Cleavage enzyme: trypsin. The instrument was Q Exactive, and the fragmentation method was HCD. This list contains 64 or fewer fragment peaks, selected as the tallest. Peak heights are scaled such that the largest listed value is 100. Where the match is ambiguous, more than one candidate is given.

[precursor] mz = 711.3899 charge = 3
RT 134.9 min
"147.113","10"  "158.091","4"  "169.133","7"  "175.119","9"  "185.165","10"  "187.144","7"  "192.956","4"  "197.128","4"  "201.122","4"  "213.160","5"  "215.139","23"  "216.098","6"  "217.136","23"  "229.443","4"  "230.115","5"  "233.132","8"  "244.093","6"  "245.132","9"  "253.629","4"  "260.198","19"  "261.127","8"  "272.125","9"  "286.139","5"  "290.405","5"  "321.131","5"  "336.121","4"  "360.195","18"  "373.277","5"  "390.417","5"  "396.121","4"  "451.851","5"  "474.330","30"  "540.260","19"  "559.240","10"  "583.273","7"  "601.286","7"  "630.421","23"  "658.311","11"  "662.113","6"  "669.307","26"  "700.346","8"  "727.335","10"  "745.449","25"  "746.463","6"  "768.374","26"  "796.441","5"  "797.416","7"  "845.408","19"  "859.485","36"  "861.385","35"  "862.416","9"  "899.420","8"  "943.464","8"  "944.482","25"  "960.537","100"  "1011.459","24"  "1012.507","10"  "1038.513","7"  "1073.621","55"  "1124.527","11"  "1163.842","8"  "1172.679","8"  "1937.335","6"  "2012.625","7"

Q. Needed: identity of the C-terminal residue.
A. K, lysine.

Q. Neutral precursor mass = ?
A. 2131.148 Da; that is (m/z − 1.00728) times 3.

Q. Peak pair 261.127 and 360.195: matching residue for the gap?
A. Taking the difference yields 99.068, in agreement with valine (V), residue mass 99.068.

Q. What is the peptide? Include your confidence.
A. M[Oxidation]LVDSLGDIVITNDGVTILK
How sure: firm
Other possibilities: none

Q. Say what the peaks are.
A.
- 147.11: y(1)
- 260.20: y(2)
- 373.28: y(3)
- 187.14: y(3)^2
- 474.33: y(4)
- 630.42: y(6)
- 745.45: y(7)
- 859.49: y(8)
- 960.54: y(9)
- 1073.62: y(10)
- 1172.68: y(11)
- 261.13: b(2)
- 360.20: b(3)
- 197.13: b(2)-64
- 233.13: a(2)
- 185.17: int. LV-28
- 201.12: int. SL
- 213.16: int. LV
- 215.14: int. IT
- 216.10: int. TN
- 272.13: int. DGV
- 286.14: int. LGD

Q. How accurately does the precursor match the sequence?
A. The computed m/z is 711.3888; the error is therefore +1.5 ppm.

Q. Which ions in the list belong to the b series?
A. b2 and b3.

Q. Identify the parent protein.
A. Archaeal chaperonin [group II] (TVG0494466, Q97BE9, Thermoplasma volcanium), residues 49 to 68 (shared; other genes: 2).